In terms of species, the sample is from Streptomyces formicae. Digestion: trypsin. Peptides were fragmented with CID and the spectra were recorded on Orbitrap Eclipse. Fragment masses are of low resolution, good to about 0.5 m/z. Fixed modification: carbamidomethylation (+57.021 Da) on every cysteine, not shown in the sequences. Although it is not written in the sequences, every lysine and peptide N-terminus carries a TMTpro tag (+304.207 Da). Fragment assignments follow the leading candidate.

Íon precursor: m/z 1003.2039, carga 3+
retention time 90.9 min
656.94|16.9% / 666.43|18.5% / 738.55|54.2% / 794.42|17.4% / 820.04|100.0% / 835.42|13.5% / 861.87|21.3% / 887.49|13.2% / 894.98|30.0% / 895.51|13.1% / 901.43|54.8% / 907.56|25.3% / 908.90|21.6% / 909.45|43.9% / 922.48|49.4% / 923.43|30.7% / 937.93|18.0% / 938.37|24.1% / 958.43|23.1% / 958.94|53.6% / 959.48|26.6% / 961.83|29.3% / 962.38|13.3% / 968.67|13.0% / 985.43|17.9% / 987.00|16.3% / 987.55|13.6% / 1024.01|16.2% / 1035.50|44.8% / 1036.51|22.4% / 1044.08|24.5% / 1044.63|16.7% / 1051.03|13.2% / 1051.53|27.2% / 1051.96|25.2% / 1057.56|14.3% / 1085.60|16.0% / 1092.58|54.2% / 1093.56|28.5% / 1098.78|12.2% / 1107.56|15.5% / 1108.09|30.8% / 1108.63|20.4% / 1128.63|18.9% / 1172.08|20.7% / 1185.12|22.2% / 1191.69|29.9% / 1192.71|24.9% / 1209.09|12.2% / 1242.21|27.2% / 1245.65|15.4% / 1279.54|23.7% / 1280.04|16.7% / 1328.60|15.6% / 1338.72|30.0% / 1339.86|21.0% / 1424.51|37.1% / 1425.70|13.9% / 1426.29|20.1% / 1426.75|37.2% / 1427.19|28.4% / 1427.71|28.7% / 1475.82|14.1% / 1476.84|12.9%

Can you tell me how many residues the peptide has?
Residue count: 21.

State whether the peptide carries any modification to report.
Modifications to report: none.

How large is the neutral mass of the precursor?
It is 3006.590 Da, since (m/z − 1.00728) × 3 gives that value.

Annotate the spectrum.
y3 +TNK at 666.43; y4 +Q at 794.42; y5 +L at 907.56; y7 +GQ at 1092.58; y8 +V at 1191.69; y9 +F at 1338.72; y10 +H at 1475.82; y10^2+ at 738.55; y15^2+ at 1044.08; b6 at 922.48; b7 +L at 1035.50; b9 +PL at 1245.65; b12^2+ +TWH at 835.42; b13^2+ +F at 909.45; b14^2+ +V at 958.94; b16^2+ +GQ at 1051.03; b17^2+ +L at 1107.56; b18^2+ +Q at 1172.08; b15^2+ or y14^2+ at 987.00; b6 iso1 at 923.43; b7 iso1 at 1036.51; y7 iso1 at 1093.56; y8 iso1 at 1192.71; y9 iso1 at 1339.86; y10 iso1 at 1476.84

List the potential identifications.
AAECADLPLTWHFVGQLQTNK
Certainty: 0.99

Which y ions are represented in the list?
y3, y4, y5, y7, y8, y9, y10 and y15.

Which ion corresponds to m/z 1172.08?
The peak at m/z 1172.08 belongs to b18^2+, i.e. the first 18 residues (AAECADLPLTWHFVGQLQ), charge 2+.